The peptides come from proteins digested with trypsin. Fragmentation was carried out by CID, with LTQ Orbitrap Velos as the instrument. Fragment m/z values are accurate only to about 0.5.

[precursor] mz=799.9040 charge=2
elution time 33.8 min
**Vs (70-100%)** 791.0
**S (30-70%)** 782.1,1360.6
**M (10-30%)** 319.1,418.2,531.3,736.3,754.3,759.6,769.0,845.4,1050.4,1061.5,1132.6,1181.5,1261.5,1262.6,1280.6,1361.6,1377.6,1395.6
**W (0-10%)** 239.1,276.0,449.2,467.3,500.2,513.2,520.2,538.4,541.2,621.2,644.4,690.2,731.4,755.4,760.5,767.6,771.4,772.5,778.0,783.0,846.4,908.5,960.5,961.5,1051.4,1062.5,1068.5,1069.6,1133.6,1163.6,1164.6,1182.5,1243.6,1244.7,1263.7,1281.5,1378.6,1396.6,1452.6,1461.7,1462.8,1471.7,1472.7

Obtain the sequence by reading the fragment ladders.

Neutral precursor mass: 1597.793 Da, from m/z 799.9040 at charge 2+.

y ladder from the C-terminus, baseline water + proton = 19.018:
y 319.1: +300.1 = a mass that would fit H + Y, or N + W
y 418.2: +99.1 = V
y 531.3: +113.1 = L/I
y 644.4: +113.1 = L/I
y 845.4: +201.0 = a mass that would fit N + S
y 960.5: +115.1 = D
y 1061.5: +101.0 = T
y 1132.6: +71.1 = A
y 1261.5: +128.9 = E
y 1360.6: +99.1 = V
y 1461.7: +101.1 = T
Last y ion to whole peptide (MH+): 137.1 = H

Reading the b ions from the N-terminus, with a proton (1.007) as the start:
b2 239.1: +238.1 = a mass that would fit H + T
b4 467.3: +228.2 = a mass that would fit D + L/I, or E + V, or M + P, or N + N
b 754.3: +287.0 = a mass that would fit M + R, or T + W
b 1068.5: +314.2 = a mass that would fit K/Q + W
b 1181.5: +113.0 = L/I
b 1280.6: +99.1 = V
b 1395.6: +115.0 = D
b 1452.6: +57.0 = G
Spacing between the final b ion and MH+ minus water: 128.2 = K/Q

Result: HTVEATD[gap 201.0]LLVDG(K/Q), incomplete where a mass is shown. L stands for leucine or isoleucine, which have the same mass.

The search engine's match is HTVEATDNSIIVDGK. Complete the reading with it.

201.0: NS, 201.075 by calculation
Calculated mass 1597.795 Da; observed 1597.793 Da.

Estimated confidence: near certain
Ions assigned:
* 239.1 = b2
* 319.1 = y3
* 418.2 = y4
* 449.2 = b4-H2O
* 467.3 = b4
* 513.2 = y5-H2O
* 520.2 = b5-H2O
* 531.3 = y5
* 621.2 = b6-H2O
* 644.4 = y6
* 736.3 = b7-H2O
* 754.3 = b7
* 755.4 = b7+i
* 791.0 = prec-H2O²⁺
* 845.4 = y8
* 846.4 = y8+i
* 960.5 = y9
* 961.5 = y9+i
* 1050.4 = b10-H2O
* 1061.5 = y10
* 1062.5 = y10+i
* 1068.5 = b10
* 1069.6 = b10+i
* 1132.6 = y11
* 1133.6 = y11+i
* 1163.6 = b11-H2O
* 1181.5 = b11
* 1182.5 = b11+i
* 1243.6 = y12-H2O
* 1244.7 = y12-H2O+i
* 1261.5 = y12
* 1280.6 = b12
* 1281.5 = b12+i
* 1360.6 = y13
* 1361.6 = y13+i
* 1377.6 = b13-H2O
* 1395.6 = b13
* 1396.6 = b13+i
* 1452.6 = b14
* 1461.7 = y14
* 1462.8 = y14+i